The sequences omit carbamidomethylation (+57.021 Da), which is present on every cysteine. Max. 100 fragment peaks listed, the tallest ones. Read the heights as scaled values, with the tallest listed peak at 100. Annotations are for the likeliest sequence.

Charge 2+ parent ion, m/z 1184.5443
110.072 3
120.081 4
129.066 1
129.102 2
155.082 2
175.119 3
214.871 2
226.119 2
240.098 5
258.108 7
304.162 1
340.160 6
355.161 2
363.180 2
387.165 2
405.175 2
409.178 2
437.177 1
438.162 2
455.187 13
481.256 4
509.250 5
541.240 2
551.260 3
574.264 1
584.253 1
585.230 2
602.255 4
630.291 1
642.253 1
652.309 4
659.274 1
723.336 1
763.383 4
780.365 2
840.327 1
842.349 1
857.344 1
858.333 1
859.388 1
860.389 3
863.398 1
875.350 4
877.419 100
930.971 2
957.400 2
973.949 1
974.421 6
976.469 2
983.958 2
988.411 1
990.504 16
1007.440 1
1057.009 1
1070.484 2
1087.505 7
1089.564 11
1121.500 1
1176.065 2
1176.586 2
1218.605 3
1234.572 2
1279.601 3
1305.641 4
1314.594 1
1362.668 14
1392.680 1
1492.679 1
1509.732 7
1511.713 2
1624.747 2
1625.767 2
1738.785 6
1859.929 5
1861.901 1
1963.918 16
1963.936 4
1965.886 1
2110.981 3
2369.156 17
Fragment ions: 120.08 imm F, 129.07 int GA, 155.08 int PG, 175.12 y1, 226.12 int PGA, 240.10 b2-H2O, 258.11 b2, 340.16 int PGAN, 363.18 y3, 387.17 b3-H2O, 405.18 b3, 455.19 int PGAND, 541.24 b5-H2O, 551.26 y5, 602.26 int PGANDF, 630.29 b6, 652.31 y6, 723.34 y7, 780.37 y8, 860.39 y9-NH3, 877.42 y9, 973.95 y20-NH3++, 988.41 b9-H2O, 990.50 y10, 1089.56 y11, 1218.61 y12, 1305.64 y13, 1362.67 y14, 1509.73 y15, 1624.75 y16, 1738.79 y17, 1963.92 y20, 2110.98 y21
Interpretation: EQFPGANDFGSEVIPGATSTGMR, 0.99
Chemical formula: C101H154N28O36S; Theoretical neutral mass: 2367.0801 Da; Precursor error: -2.6 ppm; Matched intensity: 68%; Backbone bonds with an ion: 17 of 22; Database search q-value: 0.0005; Protein match: Glucose-1-phosphate adenylyltransferase (LOC100832788, I1I399); Location: 312-334; Protein's organism: Brachypodium distachyon; Precursor neutral mass: 2367.074 Da; Stretches of unproven order: E1-Q2, P4-A6, S19-T20, G21-M22

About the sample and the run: The biological source of the sample is Brachypodium distachyon. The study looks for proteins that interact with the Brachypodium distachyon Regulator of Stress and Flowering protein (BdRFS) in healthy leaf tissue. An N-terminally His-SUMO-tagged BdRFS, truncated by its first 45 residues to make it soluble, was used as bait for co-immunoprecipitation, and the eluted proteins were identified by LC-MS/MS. Conditions of this sample: material: leaf; health: healthy; extract: co-immunoprecipitation eluate, in-gel trypsin digest. The sample was digested using trypsin. Measured on Q Exactive HF. Fragment m/z values are singly charged equivalents where a charge could be assigned, and as recorded otherwise.